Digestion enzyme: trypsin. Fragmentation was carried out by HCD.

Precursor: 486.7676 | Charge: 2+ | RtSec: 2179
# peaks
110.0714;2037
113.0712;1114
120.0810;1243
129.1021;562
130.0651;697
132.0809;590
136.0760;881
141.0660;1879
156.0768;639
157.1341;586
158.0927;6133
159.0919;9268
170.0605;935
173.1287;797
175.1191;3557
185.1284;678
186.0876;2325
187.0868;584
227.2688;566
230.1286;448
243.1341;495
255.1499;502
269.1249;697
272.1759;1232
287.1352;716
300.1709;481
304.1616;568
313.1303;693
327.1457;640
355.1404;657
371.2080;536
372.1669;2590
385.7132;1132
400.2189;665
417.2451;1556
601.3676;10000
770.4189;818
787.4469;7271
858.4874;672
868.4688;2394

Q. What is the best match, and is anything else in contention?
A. NAWLALER (0.99)

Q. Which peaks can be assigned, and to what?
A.
ion	m/z
y5	601.3676
immonium W	159.0919
y6	787.4469
a2	158.0927
y1	175.1191
b3	372.1669
b2	186.0876
y3	417.2451
WL-CO internal	272.1759
y6-NH3²⁺	385.7132
y6-NH3	770.4189
y2-NH3	287.1352
LA internal	185.1284
y7	858.4874
y3-NH3	400.2189
b3-NH3	355.1404
LA-CO internal	157.1341
y2	304.1616
AWL internal	371.2080
LE internal	243.1341
WL internal	300.1709